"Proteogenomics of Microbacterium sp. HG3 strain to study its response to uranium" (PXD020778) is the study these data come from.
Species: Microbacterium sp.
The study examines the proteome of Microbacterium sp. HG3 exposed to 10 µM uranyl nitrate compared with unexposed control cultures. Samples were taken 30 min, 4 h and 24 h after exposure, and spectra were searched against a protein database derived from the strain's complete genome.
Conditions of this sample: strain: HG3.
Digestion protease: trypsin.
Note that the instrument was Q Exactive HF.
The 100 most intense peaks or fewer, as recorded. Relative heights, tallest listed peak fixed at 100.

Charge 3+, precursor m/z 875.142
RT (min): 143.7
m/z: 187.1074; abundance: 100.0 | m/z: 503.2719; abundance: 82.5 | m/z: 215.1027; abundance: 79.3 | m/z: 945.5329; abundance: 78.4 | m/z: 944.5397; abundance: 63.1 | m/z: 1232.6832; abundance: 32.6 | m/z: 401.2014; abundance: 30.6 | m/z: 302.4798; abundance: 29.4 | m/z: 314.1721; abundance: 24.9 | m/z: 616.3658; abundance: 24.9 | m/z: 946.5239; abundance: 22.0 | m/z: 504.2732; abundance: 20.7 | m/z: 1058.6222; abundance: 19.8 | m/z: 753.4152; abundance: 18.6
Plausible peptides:
1. DVVSPLAAVSPVADASSISQLIAWAR 90%
Modified residues: none
Chemical formula: C117H191N31O37
Bonds covered: 7 of 25
Observed mass: 2622.404 Da
Residues whose order the peaks leave open: D1-V2, P5-A8, V9-I18, S19-L21, A23-R26
Fragment ions:
* 503.2719 = y4
* 616.3658 = y5
* 944.5397 = y8
* 215.1027 = b2
* 314.1721 = b3
* 401.2014 = b4
* 753.4152 = b8
* 187.1074 = a2
* 504.2732 = y4+i